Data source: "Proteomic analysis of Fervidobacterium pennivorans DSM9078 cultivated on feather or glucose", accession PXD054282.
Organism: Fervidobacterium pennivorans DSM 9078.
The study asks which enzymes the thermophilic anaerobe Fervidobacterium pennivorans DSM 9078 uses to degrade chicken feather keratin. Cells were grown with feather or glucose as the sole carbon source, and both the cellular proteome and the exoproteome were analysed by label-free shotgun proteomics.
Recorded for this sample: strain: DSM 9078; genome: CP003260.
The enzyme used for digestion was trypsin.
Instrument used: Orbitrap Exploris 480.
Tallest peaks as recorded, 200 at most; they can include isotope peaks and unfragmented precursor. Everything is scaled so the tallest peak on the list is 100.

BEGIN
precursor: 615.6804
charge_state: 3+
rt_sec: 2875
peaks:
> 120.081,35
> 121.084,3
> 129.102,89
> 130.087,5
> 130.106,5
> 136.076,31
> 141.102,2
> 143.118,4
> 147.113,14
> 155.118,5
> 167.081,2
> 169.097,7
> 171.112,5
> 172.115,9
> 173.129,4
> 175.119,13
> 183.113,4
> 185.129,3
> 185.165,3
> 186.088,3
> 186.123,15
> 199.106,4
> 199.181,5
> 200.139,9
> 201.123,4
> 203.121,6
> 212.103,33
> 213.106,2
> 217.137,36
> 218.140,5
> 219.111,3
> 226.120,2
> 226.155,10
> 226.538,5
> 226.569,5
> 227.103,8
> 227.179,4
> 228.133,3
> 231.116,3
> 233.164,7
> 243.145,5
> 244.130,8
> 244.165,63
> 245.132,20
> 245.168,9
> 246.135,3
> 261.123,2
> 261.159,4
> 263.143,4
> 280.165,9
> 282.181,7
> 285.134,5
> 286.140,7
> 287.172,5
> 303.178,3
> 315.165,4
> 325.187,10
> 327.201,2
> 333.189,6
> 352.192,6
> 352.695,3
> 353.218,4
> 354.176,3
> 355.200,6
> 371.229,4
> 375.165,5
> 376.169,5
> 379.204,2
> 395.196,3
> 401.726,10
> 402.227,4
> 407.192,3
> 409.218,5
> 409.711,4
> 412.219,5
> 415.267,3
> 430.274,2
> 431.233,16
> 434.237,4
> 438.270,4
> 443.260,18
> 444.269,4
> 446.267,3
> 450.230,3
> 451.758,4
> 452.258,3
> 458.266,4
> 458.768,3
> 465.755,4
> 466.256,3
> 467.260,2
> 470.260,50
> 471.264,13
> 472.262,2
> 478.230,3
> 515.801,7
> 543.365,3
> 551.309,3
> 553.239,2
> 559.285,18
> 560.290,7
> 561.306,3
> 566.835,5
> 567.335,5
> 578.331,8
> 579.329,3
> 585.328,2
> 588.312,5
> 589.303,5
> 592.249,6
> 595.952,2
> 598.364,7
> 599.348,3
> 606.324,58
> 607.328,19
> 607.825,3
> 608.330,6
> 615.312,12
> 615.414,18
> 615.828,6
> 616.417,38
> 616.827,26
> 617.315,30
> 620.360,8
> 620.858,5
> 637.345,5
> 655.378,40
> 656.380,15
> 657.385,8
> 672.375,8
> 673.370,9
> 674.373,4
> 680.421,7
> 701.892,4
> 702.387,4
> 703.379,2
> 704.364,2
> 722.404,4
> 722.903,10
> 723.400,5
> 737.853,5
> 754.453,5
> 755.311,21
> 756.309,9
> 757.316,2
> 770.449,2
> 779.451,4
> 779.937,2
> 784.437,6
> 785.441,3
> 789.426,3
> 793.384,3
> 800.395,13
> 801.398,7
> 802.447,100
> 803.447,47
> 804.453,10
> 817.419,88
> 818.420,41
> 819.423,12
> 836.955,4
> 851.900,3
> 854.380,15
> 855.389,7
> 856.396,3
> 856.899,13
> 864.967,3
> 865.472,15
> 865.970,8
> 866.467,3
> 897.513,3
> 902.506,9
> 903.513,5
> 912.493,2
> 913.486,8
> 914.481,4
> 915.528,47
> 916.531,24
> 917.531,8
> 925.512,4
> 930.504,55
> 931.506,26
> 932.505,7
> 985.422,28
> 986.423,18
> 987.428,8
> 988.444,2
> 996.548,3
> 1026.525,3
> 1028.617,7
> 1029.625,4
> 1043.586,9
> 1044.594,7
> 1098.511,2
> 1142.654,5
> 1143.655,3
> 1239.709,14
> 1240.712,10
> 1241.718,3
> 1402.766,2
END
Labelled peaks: imm. F (120.08); imm. F iso1 (121.08); y1-H2O (129.10); y1-NH3 (130.09); y1-H2O iso1 (130.11); imm. Y (136.08); y1 (147.11); b2-NH3 (183.11); internal-GK (186.12); internal-PE-CO (199.11); b2 (200.14); internal-PN (212.10); internal-PN iso1 (213.11); internal-SGV-H2O (226.12); y2-H2O (226.16); internal-PE (227.10); internal-NI (228.13); internal-IF-CO (233.16); internal-SGV (244.13); y2 (244.17); y2 iso1 (245.17); internal-YP (261.12); internal-IF (261.16); b3 (287.17); internal-ASGV (315.17); internal-PNI (325.19); internal-FGK (333.19); b7++ (352.19); b7++ iso1 (352.70); y3-H2O (355.20); internal-YPN (375.17); y7++ (401.73); y7++ iso1 (402.23); internal-SGVY (407.19); b8++ (409.22); internal-GKPE (412.22); a5 (415.27); internal-PNII (438.27); b5 (443.26); y8++ (458.27); y8++ iso1 (458.77); b9++ (465.76); b9++ iso1 (466.26); y4 (470.26); y4 iso1 (471.26); a6 (578.33); a6 iso1 (579.33); b6-H2O (588.31); b6-NH3 (589.30); b6 (606.32); b6 iso1 (607.33); b6 iso2 (608.33); y11++ (620.36); y11++ iso1 (620.86); y6 (655.38); y6 iso1 (656.38); y6 iso2 (657.39); y12++ (701.89); y12++ iso1 (702.39); b7 (703.38); y14++ (779.94); y7-H2O (784.44); y7-H2O iso1 (785.44); a8 (789.43); b8-NH3 (800.40); b8-NH3 iso1 (801.40); y7 (802.45); y7 iso1 (803.45); y7 iso2 (804.45); b8 (817.42); b8 iso1 (818.42); b8 iso2 (819.42); y8-H2O (897.51); a9 (902.51); a9 iso1 (903.51); b9-H2O (912.49); b9-NH3 (913.49); y8 (915.53); y8 iso1 (916.53); y8 iso2 (917.53); b9 (930.50); b9 iso1 (931.51); b9 iso2 (932.51); y9 (1028.62); y9 iso1 (1029.63); b10 (1043.59); b10 iso1 (1044.59); y10 (1142.65); y10 iso1 (1143.66); y11 (1239.71); y11 iso1 (1240.71); y11 iso2 (1241.72); y12 (1402.77)
Leading candidate: KASGVYPNIIFGKPEPK [99%]
Mods: none
Calculated monoisotopic mass: 1844.0196 Da
Precursor error: -0.1 ppm
Share of listed intensity explained: 64%
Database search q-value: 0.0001
Source protein: Sugar phosphatase of HAD superfamily (Ferpe_0294, H9UA92)
Organism: Fervidobacterium pennivorans
Likely co-fragmented peptide: MIMVYC[Carbamidomethyl]EQR [z=2] - y1 (175.12); b2 (245.13); y2 (303.18); b3 (376.17); y4 (592.25); y5 (755.31); y6 (854.38); y7 (985.42); y8 (1098.51)